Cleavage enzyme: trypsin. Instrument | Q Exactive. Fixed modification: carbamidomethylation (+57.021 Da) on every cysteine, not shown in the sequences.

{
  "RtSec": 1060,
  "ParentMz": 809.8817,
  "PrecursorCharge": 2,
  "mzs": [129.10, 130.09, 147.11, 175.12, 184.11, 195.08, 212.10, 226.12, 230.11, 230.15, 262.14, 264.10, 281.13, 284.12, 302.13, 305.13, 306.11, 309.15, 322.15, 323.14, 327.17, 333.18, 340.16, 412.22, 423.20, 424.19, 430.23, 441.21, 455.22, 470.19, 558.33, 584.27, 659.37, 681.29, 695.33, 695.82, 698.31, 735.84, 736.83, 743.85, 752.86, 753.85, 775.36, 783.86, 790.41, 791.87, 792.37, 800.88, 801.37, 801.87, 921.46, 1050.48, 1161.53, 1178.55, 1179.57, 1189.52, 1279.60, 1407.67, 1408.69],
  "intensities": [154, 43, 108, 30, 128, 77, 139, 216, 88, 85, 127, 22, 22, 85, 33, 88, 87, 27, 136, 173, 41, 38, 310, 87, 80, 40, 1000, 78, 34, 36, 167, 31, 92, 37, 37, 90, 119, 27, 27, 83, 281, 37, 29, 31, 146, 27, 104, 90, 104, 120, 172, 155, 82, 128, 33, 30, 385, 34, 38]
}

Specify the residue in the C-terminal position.
It is lysine (K).

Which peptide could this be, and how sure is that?
NPQTQEMMTKPADK
Conf.: 99%
Alternatives: none in contention

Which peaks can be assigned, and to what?
129.10 -> y1-H2O, 130.09 -> y1-NH3, 147.11 -> y1, 184.11 -> a2, 195.08 -> b2-NH3, 212.10 -> b2, 226.12 -> int PQ, 230.11 -> int QT, 230.15 -> int TK, 262.14 -> y2, 284.12 -> int PAD, 309.15 -> int PQT-H2O, 322.15 -> b3-H2O, 323.14 -> b3-NH3, 327.17 -> int PQT, 333.18 -> y3, 340.16 -> b3, 412.22 -> y4-H2O, 423.20 -> b4-H2O, 424.19 -> b4-NH3, 430.23 -> y4, 441.21 -> b4, 455.22 -> int PQTQ, 558.33 -> y5, 584.27 -> int PQTQE, 659.37 -> y6, 681.29 -> b6-NH3, 695.33 -> y12-H2O²⁺, 695.82 -> y12-NH3²⁺, 698.31 -> b6, 736.83 -> b13²⁺, 743.85 -> y13-H2O²⁺, 752.86 -> y13²⁺, 790.41 -> y7, 800.88 -> p-H2O²⁺, 801.37 -> p-NH3²⁺, 801.87 -> p-NH3²⁺+i, 921.46 -> y8, 1050.48 -> y9, 1161.53 -> y10-NH3, 1178.55 -> y10, 1189.52 -> b10, 1279.60 -> y11, 1407.67 -> y12

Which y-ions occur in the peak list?
y1, y2, y3, y4, y5, y6, y7, y8, y9, y10, y11, y12 and y13.

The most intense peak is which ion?
For m/z 430.23, the assignment is y4: the last 4 residues (PADK), charge 1+.

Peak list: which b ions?
b2, b3, b4, b6, b10 and b13.

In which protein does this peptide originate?
Histone family protein DNA-binding protein (Pden_0405, A1AZ25), residues 70 to 83.